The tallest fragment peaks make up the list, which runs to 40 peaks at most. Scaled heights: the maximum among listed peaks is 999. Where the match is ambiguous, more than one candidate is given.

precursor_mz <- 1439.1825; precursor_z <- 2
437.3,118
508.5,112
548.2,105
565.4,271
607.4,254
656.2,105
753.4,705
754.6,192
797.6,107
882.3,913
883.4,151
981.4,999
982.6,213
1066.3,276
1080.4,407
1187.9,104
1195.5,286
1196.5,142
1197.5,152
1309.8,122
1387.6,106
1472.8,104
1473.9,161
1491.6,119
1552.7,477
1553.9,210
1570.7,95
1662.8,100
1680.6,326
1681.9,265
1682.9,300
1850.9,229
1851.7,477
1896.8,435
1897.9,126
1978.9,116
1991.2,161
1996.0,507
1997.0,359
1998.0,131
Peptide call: [+26.0157]-EGVITVEDGTGLQDELDVVEGMQFDR (0.40)
Measured neutral mass: 2876.350 Da
Fragment assignments:
y_8 981.4
y_7 882.3
y_6 753.4
b_19 1996.0
y_13 1552.7
b_18 1896.8
y_9 1080.4
b_19 isotope 1997.0
y_14 1680.6
b_16 1682.9
y_10 1195.5
b_11-H2O 1066.3
y_4 565.4
b_6-H2O 607.4
y_16 1850.9
b_12 1197.5
y_7 isotope 883.4
y_10 isotope 1196.5
b_18 isotope 1897.9
y_3 437.3
b_19-NH3 1978.9
b_5-H2O 508.5
y_4-NH3 548.2
y_14-H2O 1662.8

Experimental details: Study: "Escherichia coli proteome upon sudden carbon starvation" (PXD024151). Organism of origin: Escherichia coli. Experimental condition: material: cells. Peptides were produced with trypsin as the protease. Acquired on LTQ Orbitrap Elite with CID. MS2 resolution: low (0.5 m/z tolerance).